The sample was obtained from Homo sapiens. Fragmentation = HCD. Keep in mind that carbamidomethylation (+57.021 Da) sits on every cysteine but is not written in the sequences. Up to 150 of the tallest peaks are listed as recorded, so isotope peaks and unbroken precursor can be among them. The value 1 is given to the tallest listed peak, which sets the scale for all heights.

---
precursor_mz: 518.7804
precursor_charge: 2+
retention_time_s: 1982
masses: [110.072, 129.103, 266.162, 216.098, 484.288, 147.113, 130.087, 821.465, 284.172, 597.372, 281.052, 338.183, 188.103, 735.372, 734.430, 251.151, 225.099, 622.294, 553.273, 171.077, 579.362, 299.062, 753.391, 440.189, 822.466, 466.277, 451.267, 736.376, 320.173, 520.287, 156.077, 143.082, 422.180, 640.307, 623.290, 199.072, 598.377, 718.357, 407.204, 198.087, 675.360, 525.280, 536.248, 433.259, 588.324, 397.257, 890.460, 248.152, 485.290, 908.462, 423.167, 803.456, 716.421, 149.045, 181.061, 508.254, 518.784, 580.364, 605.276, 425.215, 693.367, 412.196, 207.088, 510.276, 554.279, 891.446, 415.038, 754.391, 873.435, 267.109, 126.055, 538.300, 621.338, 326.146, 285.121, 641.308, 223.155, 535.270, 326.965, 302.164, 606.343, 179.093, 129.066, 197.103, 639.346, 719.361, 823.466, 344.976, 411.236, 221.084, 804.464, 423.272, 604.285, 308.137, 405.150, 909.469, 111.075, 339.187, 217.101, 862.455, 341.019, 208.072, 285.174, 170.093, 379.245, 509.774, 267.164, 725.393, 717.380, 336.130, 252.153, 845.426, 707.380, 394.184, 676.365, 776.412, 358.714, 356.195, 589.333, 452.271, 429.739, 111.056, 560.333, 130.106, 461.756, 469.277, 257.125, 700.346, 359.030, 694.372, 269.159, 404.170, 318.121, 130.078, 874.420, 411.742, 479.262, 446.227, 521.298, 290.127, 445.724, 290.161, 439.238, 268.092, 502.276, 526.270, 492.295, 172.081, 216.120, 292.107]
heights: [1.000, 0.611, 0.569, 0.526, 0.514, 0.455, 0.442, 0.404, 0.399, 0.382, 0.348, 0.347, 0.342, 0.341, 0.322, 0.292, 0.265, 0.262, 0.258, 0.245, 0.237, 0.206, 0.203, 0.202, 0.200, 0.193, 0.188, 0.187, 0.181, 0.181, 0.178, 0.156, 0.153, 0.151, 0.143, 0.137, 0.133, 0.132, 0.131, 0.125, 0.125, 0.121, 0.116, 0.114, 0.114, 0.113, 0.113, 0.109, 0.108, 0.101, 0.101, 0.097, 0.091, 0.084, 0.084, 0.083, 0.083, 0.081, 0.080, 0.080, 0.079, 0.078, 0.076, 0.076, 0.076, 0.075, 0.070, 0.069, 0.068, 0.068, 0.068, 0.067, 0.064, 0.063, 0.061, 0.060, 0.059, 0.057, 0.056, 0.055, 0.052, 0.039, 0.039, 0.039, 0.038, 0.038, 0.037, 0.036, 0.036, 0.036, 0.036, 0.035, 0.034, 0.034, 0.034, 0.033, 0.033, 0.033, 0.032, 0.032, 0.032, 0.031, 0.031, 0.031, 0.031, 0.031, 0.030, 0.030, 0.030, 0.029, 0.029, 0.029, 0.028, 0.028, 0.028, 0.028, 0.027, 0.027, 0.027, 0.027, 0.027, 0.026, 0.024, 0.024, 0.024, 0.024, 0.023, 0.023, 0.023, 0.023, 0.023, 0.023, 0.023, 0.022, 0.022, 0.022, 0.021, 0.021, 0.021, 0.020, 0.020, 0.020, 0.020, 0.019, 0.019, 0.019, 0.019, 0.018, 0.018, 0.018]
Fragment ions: y1 147.113 | y2 284.172 | y3 397.257 | y4 484.288 | y5 597.372 | y6 734.430 | y7 821.465 | y7(2+) 411.236 | y8(2+) 461.756 | b2 216.098 | b4 440.189 | b5 553.273 | b6 640.307 | b7 753.391 | b8(2+) 445.724 | y1-H2O 129.103 | y1-NH3 130.087 | y2-H2O 266.162 | y3-H2O 379.245 | y4-H2O 466.277 | y5-H2O 579.362 | y6-H2O 716.421 | y6-H2O(2+) 358.714 | y7-H2O 803.456 | b2-H2O 198.087 | b2-NH3 199.072 | b3-H2O 285.121 | b4-H2O 422.180 | b4-NH3 423.167 | b5-NH3 536.248 | b6-H2O 622.294 | b7-H2O 735.372 | a2 188.103 | a4 412.196 | a5 525.280 | a7 725.393 | parent-H2O(2+) 509.774 | parent(2+) 518.784 | int. SH-CO 197.103 | int. SH-H2O 207.088 | int. HL-CO 223.155 | int. SH 225.099 | int. HL 251.151 | int. TSH-H2O 308.137 | int. SHL-H2O 320.173 | int. TSH 326.146 | int. SHL 338.183 | int. SHLS 425.215 | int. HLSI 451.267 | H immonium 110.072 | H immonium isotope 111.075 | y1-H2O isotope 130.106 | b2 isotope 217.101 | int. HL isotope 252.153 | y2-H2O isotope 267.164 | y2 isotope 285.174 | int. SHL isotope 339.187 | y7(2+) isotope 411.742 | b8(2+) isotope 446.227 | int. HLSI isotope 452.271 | y4 isotope 485.290 | b5 isotope 554.279 | y5-H2O isotope 580.364 | y5 isotope 598.377 | b6 isotope 641.308 | b7-H2O isotope 736.376 | b7 isotope 754.391 | y7-H2O isotope 804.464 | y7 isotope 822.466 | y7 2nd isotope 823.466
Peptide candidates:
1) NTSHLSIHK (confident)
Formula: C44H73N15O14
Matched intensity: 71%
Protein's organism: Homo sapiens
Order taken from the database: none